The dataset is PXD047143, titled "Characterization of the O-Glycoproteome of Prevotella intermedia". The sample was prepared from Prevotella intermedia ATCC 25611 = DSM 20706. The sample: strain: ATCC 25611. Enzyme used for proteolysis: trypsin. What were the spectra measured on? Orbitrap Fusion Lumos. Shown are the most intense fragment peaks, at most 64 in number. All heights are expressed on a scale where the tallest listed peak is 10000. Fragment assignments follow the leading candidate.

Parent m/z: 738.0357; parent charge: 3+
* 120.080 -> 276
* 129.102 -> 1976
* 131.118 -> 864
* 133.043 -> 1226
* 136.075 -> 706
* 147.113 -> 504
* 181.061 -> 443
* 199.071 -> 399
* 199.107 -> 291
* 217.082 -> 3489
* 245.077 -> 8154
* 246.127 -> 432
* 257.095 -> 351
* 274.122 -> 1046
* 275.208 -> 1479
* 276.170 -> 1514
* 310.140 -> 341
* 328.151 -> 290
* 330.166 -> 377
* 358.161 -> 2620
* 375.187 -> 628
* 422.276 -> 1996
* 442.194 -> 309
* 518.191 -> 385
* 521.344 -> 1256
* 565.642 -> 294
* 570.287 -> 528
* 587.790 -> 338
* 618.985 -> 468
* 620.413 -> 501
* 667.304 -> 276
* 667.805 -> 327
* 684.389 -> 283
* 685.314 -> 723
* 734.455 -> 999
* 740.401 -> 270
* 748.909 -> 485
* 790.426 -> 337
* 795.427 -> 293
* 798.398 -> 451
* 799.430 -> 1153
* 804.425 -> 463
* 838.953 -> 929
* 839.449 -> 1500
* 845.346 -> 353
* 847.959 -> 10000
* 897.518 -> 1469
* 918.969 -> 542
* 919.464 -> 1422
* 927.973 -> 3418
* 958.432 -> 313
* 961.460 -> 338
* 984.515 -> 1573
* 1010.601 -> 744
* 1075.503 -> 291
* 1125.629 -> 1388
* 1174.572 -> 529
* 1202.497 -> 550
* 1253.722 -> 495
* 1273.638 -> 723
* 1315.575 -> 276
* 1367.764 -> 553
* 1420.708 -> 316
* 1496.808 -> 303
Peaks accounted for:
120.08 Imm-F
129.10 y1-H2O
133.04 Imm-C(cam)
136.08 Imm-Y
147.11 y1
199.11 internal PT
217.08 a2
245.08 b2
246.13 internal LC(cam)-CO
274.12 internal LC(cam)
275.21 y2
276.17 internal FK
310.14 internal PTE-H2O
328.15 internal PTE
330.17 a3
358.16 b3
422.28 y3
442.19 internal PTEN
518.19 b4
521.34 y4
570.29 internal PTENK
618.99 y15(3+)
620.41 y5
684.39 y11(2+)
685.31 internal PTENKD
734.46 y6
740.40 y12-NH3(2+)
748.91 y12(2+)
790.43 y13-H2O(2+)
799.43 y13(2+)
838.95 y14-H2O(2+)
839.45 y14-NH3(2+)
847.96 y14(2+)
897.52 y7
918.97 y15-H2O(2+)
919.46 y15-NH3(2+)
927.97 y15(2+)
984.52 y16(2+)
1010.60 y8
1125.63 y9
1202.50 b10
1253.72 y10
1315.58 b11
1367.76 y11
1496.81 y12
Proposed peptides:
1) DELC(cam)PTENKDIYNVVFKK (high, 99%)
Calculated monoisotopic mass: 2211.0882 Da | Precursor error: -1.3 ppm | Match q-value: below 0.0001 | Species: Prevotella intermedia | Measured neutral mass: 2211.085 Da | Residues whose order the peaks leave open: D1-E2